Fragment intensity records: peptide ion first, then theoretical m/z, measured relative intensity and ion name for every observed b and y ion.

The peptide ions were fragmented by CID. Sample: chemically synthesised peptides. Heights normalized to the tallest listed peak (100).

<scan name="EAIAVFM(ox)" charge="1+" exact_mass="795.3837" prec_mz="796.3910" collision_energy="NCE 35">
<mz>313.122 314.171 385.208 412.190 483.227 484.277 596.311 631.345</mz>
<ab>100 6 22 41 41 93 42 88</ab>
<annotation>"y2" "b3" "b4" "y3" "y4" "b5" "y5" "b6"</annotation>
</scan>

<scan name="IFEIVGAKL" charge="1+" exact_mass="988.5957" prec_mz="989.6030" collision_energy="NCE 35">
<mz>388.255 390.202 487.324 503.286 600.408 602.355 659.376 729.451 730.413 858.508 876.519</mz>
<ab>33 58 53 31 39 31 15 25 100 92 41</ab>
<annotation>"y4" "b3" "y5" "b4" "y6" "b5" "b6" "y7" "b7" "b8" "y8"</annotation>
</scan>

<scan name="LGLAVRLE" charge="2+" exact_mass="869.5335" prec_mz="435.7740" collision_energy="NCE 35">
<mz>148.060 171.113 261.145 284.197 305.705 350.721 355.234 362.247 379.232 417.246 454.302 516.314 587.351 610.404 700.435 723.488 757.457</mz>
<ab>5 13 9 30 2 58 33 2 3 43 13 89 100 11 32 13 24</ab>
<annotation>"y1" "b2" "y2" "b3" "b6(2+)" "y6(2+)" "b4" "b7(2+)" "y7(2+)" "y3" "b5" "y4" "y5" "b6" "y6" "b7" "y7"</annotation>
</scan>